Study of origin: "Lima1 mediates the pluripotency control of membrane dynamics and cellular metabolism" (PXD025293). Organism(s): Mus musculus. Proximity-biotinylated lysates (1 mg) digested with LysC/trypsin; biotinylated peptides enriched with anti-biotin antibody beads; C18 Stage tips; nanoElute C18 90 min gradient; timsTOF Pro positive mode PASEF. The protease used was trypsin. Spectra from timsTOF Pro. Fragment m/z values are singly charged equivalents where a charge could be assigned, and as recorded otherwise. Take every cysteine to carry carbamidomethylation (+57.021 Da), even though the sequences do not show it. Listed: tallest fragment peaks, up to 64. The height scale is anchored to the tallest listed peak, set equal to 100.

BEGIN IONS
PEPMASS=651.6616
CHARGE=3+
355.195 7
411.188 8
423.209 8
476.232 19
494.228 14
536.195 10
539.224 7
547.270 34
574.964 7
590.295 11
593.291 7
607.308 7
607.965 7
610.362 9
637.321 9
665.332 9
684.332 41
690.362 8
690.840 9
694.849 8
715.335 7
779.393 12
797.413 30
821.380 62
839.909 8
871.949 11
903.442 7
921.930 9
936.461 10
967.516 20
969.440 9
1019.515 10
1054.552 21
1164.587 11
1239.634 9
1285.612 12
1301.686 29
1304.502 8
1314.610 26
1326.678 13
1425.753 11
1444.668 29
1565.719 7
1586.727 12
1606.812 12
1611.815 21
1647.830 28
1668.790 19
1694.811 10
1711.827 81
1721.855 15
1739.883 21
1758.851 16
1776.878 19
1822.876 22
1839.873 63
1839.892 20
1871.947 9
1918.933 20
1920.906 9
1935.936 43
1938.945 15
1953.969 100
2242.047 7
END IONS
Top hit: LQAT(-h2o)LDM(ox)QSGIIHAAEEK, probability 0.80
Peak labels:
476.232  y4
547.270  y5
607.308  b6-NH3
665.332  y12^2
684.332  y6
694.849  b13-H2O^2
797.413  y7
967.516  y9
969.440  b9-NH3
1054.552  y10
1164.587  y11-H2O
1444.668  y13
1647.830  y16-CH4SO
1694.811  y16-NH3
1711.827  y16
1822.876  y17-NH3
1839.892  y17